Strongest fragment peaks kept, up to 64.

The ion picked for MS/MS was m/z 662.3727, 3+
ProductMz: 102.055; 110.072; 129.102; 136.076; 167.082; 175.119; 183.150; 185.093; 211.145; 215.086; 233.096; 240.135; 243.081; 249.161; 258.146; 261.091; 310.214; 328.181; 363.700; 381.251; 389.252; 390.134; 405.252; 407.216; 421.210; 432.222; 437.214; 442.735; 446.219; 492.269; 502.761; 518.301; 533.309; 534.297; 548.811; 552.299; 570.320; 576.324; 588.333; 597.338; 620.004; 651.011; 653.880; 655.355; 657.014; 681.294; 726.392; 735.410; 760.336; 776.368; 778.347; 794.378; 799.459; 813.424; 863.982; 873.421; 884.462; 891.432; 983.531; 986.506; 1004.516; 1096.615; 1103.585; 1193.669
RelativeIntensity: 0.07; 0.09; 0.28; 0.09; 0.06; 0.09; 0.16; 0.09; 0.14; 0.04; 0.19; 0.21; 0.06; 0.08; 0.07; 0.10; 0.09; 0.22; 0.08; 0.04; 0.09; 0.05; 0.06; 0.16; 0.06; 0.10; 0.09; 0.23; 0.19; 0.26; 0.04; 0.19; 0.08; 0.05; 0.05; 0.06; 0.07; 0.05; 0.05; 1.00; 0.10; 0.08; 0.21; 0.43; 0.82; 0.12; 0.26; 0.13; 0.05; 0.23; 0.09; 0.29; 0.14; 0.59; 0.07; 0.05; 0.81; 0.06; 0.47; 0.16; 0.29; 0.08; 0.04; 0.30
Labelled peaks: 102.06 imm. E | 129.10 y1-H2O | 240.14 b2-H2O | 258.15 b2 | 502.76 y10^2 | 1004.52 y10
Putative peptide: KEKPQLGSLGAALQAAM[Oxidation]QK
Confidence: 60%
Close rivals: none of these [40%]
Precursor neutral mass: 1984.096 Da
Another precursor seems to contribute: EMEKYIPIVASAHETIR (3+, m/z 663.02): 175.12 y1 | 261.09 b2 | 389.25 y3 | 390.13 b3 | 655.36 y5 | 681.29 b5 | 726.39 y6 | 794.38 b6 | 813.42 y7 | 884.46 y8 | 891.43 b7 | 983.53 y9 | 1096.62 y10 | 1103.59 b9 | 1193.67 y11

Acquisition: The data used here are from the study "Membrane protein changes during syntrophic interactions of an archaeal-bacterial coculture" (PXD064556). The study's record names Nitratidesulfovibrio vulgaris str. Hildenborough and Methanococcus maripaludis S2. Recorded for this sample: material: whole cells; medium: CCMA medium, anaerobic, 37 °C; time: stationary phase. The proteins had been digested by trypsin. Run on Orbitrap Exploris 480, fragmented with HCD.